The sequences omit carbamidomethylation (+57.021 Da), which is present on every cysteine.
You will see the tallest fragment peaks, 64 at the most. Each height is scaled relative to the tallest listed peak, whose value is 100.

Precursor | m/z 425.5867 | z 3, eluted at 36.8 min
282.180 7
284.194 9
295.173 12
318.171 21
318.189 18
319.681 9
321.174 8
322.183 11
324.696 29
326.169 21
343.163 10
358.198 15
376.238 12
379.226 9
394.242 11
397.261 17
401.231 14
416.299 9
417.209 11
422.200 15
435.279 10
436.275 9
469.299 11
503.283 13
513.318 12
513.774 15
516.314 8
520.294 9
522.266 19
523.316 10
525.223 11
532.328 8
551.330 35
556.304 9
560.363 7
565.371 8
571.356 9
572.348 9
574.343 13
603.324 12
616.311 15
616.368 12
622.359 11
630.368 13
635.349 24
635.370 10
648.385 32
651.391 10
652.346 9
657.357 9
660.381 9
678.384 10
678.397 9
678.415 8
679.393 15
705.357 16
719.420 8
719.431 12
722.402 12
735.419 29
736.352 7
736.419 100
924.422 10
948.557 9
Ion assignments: y3 +HLK = 397.261, y5 +PG = 551.330, y6 +P = 648.385, y6(2+) = 324.696, y7 +A = 719.420, b3-18 = 326.169
Rank 1: EITVIAPPGHLK, 0.90
Molecular formula: C59H99N15O16
Calculated monoisotopic mass: 1273.7394 Da
Error: -0.9 ppm
Matched intensity: 16%
Protein's organism: Candidatus Lokiarchaeum
Order not fixed by the main ion series: E1-I5, P8-G9, H10-K12

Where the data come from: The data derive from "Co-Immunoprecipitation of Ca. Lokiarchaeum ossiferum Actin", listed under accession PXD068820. The sample was sourced from Candidatus Lokiarchaeum ossiferum. Experimental condition: material: formaldehyde-crosslinked cell lysate; treatment: anti-Lokiactin antibody pull-down; extract: immunoprecipitation, on-bead digest. Protein cleavage by trypsin. The instrument in this experiment was timsTOF HT.